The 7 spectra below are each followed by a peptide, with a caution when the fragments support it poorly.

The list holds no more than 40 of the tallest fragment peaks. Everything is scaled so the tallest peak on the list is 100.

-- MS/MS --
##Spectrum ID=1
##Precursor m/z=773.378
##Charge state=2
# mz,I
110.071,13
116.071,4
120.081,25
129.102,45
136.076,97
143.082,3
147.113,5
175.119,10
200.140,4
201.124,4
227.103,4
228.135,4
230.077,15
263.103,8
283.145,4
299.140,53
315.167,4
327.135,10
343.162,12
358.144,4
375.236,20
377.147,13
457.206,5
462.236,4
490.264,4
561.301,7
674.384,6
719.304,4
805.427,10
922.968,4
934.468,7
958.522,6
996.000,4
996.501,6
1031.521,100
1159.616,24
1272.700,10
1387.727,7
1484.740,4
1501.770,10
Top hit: unknown

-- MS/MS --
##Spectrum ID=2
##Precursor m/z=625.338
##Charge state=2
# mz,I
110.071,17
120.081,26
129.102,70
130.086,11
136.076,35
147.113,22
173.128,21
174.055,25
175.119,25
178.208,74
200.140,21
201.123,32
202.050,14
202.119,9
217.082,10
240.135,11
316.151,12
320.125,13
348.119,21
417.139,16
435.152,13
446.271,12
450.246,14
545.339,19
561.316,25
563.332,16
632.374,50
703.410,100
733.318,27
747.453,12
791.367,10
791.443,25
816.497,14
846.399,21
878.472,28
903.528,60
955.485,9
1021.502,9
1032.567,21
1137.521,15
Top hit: KEKFVAIN[+0.9840]GN[+0.9840]K [0.85]; alternatively something else [0.15]
Theoretical neutral mass: 1248.6714 Da
Peak annotations:
147.113	y1
632.374	b5
703.410	b6
816.497	b7
129.102	y1-H2O
130.086	y1-NH3
240.135	b2-H2O
446.271	internal KFVA
120.081	immonium F

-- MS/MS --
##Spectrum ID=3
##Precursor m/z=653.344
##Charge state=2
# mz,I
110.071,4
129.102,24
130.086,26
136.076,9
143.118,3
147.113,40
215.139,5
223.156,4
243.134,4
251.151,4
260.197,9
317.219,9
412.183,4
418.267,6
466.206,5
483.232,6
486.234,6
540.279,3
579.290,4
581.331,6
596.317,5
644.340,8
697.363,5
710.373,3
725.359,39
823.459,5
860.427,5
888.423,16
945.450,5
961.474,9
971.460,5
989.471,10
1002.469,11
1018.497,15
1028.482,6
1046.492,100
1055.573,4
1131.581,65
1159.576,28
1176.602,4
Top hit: none found

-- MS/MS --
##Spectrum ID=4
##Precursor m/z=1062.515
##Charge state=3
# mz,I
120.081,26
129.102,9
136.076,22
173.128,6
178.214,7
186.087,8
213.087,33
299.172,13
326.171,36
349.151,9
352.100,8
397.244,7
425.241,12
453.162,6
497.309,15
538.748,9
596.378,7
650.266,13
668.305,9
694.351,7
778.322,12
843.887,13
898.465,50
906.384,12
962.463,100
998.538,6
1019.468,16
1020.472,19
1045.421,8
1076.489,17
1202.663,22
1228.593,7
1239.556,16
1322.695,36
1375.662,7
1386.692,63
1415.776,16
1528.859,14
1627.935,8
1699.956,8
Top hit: unknown

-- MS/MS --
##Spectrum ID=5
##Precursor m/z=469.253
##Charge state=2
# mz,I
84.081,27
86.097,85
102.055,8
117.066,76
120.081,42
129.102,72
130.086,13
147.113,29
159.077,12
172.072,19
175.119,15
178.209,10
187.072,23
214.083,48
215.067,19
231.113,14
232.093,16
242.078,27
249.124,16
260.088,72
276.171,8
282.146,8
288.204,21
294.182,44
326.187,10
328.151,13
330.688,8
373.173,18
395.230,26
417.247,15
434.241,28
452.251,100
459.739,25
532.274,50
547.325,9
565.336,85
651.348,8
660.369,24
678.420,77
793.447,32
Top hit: no reliable match

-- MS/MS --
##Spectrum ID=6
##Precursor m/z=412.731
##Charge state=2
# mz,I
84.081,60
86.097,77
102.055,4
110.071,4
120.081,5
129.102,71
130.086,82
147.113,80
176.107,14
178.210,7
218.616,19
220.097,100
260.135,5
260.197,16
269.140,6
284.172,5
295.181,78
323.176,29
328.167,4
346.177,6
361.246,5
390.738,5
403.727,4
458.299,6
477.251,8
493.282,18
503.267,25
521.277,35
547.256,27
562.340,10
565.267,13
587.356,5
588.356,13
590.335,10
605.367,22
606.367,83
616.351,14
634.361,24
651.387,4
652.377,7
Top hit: unknown

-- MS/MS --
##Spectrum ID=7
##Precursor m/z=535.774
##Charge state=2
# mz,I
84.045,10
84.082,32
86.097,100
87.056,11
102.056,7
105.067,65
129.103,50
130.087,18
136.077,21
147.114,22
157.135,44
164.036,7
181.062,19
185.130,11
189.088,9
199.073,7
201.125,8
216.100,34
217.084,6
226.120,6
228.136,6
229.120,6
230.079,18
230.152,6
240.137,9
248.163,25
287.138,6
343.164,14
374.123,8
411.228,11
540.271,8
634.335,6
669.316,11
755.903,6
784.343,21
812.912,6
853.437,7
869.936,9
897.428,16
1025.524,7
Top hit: unassigned

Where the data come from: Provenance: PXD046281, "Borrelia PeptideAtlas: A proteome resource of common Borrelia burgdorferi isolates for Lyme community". The sample analysed here came from Borreliella burgdorferi.